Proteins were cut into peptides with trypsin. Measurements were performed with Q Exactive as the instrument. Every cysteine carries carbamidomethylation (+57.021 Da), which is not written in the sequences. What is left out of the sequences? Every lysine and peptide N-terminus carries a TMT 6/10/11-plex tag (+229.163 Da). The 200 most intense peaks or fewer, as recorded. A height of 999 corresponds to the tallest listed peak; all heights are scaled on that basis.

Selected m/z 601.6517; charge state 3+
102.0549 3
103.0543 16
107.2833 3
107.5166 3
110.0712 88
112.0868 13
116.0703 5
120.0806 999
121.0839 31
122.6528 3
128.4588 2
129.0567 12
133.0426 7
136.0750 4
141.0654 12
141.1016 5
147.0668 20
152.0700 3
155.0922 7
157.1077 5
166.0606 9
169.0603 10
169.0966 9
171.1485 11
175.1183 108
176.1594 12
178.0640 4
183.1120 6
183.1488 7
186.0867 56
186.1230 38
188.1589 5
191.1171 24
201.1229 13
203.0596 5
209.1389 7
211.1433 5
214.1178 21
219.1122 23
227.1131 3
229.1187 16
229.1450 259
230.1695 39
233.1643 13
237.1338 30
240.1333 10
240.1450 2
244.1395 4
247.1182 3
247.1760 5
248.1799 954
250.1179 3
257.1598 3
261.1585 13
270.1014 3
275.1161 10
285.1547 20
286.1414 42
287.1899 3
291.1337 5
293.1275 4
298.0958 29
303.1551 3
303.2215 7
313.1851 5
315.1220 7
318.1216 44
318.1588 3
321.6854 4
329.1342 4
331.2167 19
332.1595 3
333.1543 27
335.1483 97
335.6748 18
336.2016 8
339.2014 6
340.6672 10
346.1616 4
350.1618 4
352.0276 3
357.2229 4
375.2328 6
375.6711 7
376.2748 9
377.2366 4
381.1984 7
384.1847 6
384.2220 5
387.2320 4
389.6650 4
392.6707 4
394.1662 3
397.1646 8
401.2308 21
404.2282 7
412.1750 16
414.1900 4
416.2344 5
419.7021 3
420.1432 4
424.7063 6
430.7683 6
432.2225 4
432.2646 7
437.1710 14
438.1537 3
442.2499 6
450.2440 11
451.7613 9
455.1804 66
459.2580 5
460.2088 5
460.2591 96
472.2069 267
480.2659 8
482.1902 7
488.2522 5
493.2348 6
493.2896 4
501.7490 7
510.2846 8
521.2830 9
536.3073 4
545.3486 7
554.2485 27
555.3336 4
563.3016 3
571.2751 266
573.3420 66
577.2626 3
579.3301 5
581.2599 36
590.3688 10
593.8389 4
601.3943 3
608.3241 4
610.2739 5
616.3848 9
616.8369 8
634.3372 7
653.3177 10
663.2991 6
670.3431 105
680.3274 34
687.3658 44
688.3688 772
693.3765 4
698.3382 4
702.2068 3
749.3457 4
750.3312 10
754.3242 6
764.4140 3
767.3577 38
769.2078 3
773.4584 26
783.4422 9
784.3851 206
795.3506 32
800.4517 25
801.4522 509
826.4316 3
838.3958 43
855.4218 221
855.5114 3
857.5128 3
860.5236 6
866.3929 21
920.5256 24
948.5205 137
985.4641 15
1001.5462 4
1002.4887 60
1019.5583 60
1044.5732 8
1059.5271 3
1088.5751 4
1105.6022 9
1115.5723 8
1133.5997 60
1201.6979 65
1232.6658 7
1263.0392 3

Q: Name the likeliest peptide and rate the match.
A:
#1 TELDLFANVVHCR (99%)

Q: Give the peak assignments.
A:
102.0549 → immonium E
110.0712 → immonium H
112.0868 → immonium R-17
120.0806 → immonium F
121.0839 → immonium F M+1
133.0426 → immonium C(cam)
157.1077 → y1-18
175.1183 → y1
186.0867 → internal AN
186.1230 → internal NV-28
191.1171 → internal FA-28
201.1229 → internal LD-28
209.1389 → internal VH-28
214.1178 → internal NV
219.1122 → internal FA
229.1187 → internal LD
230.1695 → intact tag
233.1643 → internal LF-28
237.1338 → internal VH
261.1585 → internal LF
270.1014 → internal HC-28
285.1547 → internal ANV
286.1414 → y4^2
298.0958 → internal HC
303.2215 → a1
313.1851 → internal NVV
318.1216 → y2-17
331.2167 → b1
333.1543 → internal FAN
335.1483 → y2
335.6748 → y5^2
336.2016 → internal VVH
384.1847 → y6-17^2
384.2220 → internal ANVV
397.1646 → internal VHC
419.7021 → y7-17^2
432.2225 → internal FANV
432.2646 → a2
442.2499 → b2-18
450.2440 → internal NVVH
455.1804 → y3-17
460.2591 → b2
472.2069 → y3
493.2348 → y8-17^2
501.7490 → y8^2
545.3486 → a3
554.2485 → y4-17
555.3336 → b3-18
571.2751 → y4
573.3420 → b3
653.3177 → y5-17
670.3431 → y5
688.3688 → b4
767.3577 → y6-17
773.4584 → a5
783.4422 → b5-18
784.3851 → y6
801.4522 → b5
838.3958 → y7-17
855.4218 → y7
920.5256 → a6
948.5205 → b6
985.4641 → y8-17
1001.5462 → b7-18
1002.4887 → y8
1019.5583 → b7
1105.6022 → a8
1115.5723 → y9
1133.5997 → b8
1232.6658 → b9